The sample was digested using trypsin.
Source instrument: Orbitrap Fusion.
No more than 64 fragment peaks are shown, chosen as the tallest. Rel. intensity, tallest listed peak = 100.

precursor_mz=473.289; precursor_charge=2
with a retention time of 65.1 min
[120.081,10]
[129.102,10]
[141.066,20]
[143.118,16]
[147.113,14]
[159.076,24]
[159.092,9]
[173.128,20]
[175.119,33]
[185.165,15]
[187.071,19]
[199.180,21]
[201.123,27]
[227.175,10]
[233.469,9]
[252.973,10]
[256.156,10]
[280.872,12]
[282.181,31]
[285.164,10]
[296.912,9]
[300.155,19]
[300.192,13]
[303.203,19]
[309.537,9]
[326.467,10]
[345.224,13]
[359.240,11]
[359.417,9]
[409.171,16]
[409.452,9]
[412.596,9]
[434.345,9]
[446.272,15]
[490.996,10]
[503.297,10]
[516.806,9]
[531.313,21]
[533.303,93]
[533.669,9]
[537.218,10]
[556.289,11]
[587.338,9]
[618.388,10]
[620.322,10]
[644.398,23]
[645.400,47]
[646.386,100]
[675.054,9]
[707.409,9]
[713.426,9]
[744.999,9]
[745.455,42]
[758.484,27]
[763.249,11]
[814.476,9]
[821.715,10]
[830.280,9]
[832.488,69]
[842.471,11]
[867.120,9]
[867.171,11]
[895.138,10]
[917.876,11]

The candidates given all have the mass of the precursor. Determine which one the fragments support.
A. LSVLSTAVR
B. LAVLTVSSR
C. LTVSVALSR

Result: A, LSVLSTAVR.

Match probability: 99%
Ion assignments: {"y1": 175.119, "y3": 345.224, "y4": 446.272, "y5": 533.303, "y6": 646.386, "y7": 745.455, "y8": 832.488, "b2": 201.123, "b3": 300.192, "y8-H2O": 814.476, "b3-H2O": 282.181, "a2": 173.128}
Likely co-fragmented peptide: GEIIIDGVK (2+, m/z 472.28): y1 147.113, b2 187.071, b3 300.155, y3 303.203, y5 531.313, y6 644.398